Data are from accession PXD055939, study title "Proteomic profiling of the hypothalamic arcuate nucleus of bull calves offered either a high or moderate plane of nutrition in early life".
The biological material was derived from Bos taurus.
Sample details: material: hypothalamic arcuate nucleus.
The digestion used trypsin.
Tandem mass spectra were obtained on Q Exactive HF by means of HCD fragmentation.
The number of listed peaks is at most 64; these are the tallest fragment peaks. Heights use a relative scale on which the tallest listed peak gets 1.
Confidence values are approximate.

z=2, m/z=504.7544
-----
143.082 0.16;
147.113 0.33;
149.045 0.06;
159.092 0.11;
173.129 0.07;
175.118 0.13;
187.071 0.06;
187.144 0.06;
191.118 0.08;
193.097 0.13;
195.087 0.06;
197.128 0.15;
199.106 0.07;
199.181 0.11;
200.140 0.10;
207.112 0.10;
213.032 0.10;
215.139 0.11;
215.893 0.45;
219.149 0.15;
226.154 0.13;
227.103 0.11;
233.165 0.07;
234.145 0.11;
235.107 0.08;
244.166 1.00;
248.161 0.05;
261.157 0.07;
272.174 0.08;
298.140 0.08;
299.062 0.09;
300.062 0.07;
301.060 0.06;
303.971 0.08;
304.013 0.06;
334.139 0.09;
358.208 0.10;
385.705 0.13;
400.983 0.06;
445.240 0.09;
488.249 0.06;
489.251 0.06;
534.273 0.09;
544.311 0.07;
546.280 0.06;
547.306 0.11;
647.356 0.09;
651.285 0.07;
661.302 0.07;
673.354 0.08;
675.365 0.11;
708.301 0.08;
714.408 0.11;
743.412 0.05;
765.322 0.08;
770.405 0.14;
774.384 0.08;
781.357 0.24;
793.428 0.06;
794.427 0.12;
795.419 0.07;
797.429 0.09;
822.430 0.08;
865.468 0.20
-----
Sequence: ADFQELGTK
Conf.: 90%
Other contenders: none
Monoisotopic mass: 1007.4924 Da
Matched intensity: 11%
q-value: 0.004
Taxon: Bos taurus
Neutral mass: 1007.494 Da
Marked peaks: y1 at 147.113, y6 at 675.365, y5 at 547.306, b3 at 334.139, y7 at 822.430, b2 at 187.071, y2 at 248.161
Apparently also in the isolation window: VFAKPEAPEVSPNK, charge 3, m/z 504.94; its peaks: y2 at 261.157, y3 at 358.208, y4 at 445.240, y5 at 544.311, y6 at 673.354, y7 at 770.405